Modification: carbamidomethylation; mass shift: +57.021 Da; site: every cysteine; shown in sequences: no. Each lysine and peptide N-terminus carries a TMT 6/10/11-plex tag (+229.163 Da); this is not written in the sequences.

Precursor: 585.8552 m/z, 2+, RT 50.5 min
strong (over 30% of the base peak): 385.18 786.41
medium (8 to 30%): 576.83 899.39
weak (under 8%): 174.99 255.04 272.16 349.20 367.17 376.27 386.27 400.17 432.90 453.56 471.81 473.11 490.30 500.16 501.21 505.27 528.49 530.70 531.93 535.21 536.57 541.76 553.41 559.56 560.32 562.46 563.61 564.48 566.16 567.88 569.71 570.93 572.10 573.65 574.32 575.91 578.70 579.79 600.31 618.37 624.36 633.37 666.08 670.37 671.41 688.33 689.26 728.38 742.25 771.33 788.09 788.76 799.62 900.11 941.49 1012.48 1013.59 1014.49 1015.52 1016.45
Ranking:
  GLTVADIPR, probability 99%
Molecular formula: C49[13C]4H92N13[15N]O15
Monoisotopic mass: 1169.6971 Da
Matched intensity: 62%
Bonds covered: 7 of 8
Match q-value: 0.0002
Organism: Sus scrofa
Order taken from the database: G1-L2
Annotated peaks:
- 786.41: b6+
- 385.18: y3+
- 899.39: b7+
- 576.83: precursor-H2O++
- 272.16: y2+
- 501.21: b3+
- 771.33: y7+
- 600.31: b4+
- 671.41: b5+
- 255.04: y2-NH3+
- 174.99: y1+
- 400.17: b2+
- 670.37: y6+
- 367.17: y3-H2O+

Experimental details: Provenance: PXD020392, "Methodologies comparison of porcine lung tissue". Sample organism: Sus scrofa domesticus. The study compares lung proteomes of control pigs and pigs that breathed hydrogen sulfide, using this as a test case for MS2, SPS-MS3 and real-time-search MS3 acquisition of TMT-labelled peptides. All conditions are pooled in one TMT 11-plex, so each run holds a mix of control and H2S samples and differs only in acquisition method. Sample conditions: material: lung tissue; tmt mix: control and hydrogen sulfide inhalation lung samples; fraction: fraction 4. Digestion protease: trypsin. Mass spectrometer: Orbitrap Fusion Lumos. Fragmentation method: CID. Low-resolution MS/MS; allow 0.5 m/z on fragment masses.